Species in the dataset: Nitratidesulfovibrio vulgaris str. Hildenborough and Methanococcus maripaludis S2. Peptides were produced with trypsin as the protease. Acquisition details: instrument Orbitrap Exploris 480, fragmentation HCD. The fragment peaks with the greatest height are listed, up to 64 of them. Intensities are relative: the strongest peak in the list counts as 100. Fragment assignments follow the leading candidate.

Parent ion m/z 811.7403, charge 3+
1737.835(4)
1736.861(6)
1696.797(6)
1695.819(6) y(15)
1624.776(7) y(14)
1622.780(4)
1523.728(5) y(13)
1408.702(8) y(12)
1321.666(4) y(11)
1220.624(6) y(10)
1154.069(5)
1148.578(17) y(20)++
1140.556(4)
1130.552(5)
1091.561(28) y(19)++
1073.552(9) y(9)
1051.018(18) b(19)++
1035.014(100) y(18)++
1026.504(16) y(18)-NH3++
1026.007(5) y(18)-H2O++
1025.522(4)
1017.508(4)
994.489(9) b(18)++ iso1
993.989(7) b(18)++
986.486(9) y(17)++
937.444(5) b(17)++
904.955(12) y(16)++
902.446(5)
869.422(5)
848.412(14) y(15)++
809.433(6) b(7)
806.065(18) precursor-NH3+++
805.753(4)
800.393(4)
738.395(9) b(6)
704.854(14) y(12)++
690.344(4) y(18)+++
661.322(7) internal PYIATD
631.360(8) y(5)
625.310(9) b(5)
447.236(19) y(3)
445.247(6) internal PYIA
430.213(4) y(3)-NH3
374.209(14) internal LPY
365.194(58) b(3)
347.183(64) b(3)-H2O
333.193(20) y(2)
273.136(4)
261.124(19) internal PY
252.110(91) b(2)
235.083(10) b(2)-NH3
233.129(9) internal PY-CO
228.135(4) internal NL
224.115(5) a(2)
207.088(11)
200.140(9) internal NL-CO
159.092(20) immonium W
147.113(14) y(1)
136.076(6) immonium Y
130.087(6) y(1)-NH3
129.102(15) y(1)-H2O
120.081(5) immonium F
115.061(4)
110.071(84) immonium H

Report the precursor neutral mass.
Multiplying (m/z − 1.00728) by 3 gives a neutral mass of 2432.199 Da.

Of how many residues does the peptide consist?
Its length is 21 residues.

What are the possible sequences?
HNLPYIATDSTFGNRDAINWK (99%)